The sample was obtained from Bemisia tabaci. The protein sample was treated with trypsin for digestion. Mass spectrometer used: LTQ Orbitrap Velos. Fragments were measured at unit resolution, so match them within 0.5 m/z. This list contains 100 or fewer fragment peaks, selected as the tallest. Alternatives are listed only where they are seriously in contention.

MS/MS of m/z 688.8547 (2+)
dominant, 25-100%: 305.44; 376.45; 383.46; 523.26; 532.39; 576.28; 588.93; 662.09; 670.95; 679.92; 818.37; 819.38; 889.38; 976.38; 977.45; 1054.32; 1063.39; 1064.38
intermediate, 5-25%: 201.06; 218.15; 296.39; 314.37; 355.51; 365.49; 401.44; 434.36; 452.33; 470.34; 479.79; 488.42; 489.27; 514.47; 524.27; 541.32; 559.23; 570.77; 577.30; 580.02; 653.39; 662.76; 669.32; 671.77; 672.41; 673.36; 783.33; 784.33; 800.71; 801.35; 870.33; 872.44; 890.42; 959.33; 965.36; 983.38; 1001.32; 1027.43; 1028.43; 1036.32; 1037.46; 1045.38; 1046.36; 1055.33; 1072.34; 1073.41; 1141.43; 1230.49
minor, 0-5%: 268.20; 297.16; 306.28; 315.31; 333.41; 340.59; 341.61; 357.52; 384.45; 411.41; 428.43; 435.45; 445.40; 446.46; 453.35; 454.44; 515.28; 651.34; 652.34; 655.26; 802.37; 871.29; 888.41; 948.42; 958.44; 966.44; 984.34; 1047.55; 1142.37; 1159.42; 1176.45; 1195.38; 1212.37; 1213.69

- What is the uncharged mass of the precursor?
  1375.695 Da, from (m/z − 1.00728) × 2.

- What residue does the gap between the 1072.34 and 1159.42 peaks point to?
  The observed gap, 87.08, agrees with the residue mass of serine (S), 87.03.

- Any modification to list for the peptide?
  Negative.

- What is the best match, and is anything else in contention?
  1) EALSSAQNSLASAK (confidence 99%)

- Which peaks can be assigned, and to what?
  818.37 [y8], 1063.39 [y11], 976.38 [y10], 588.93 [y12^2+], 889.38 [y9], 679.92 [p-H2O^2+], 576.28 [y6], 1064.38 [y11 M+1], 819.38 [y8 M+1], 977.45 [y10 M+1], 532.39 [y11^2+], 890.42 [y9 M+1], 801.35 [b8], 541.32 [b6-H2O], 489.27 [y5], 783.33 [b8-H2O], 559.23 [b6], 1072.34 [b11], 672.41 [y7-H2O], 669.32 [b7-H2O], 201.06 [b2], 1073.41 [b11 M+1], 479.79 [y10-H2O^2+], 870.33 [b9-H2O], 872.44 [y9-NH3], 1141.43 [b12-H2O], 577.30 [y6 M+1], 983.38 [b10-H2O], 218.15 [y2], 888.41 [b9], 802.37 [b8 M+1], 958.44 [y10-H2O], 1159.42 [b12], 1142.37 [b12-H2O M+1]

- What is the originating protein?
  F-ATPase delta subunit (BEMITA_LOCUS11406, A0A9P0AJM8), residues 126 to 139.

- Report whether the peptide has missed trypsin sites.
  Zero missed sites.

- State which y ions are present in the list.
  y2, y5, y6, y8, y9, y10, y11 and y12.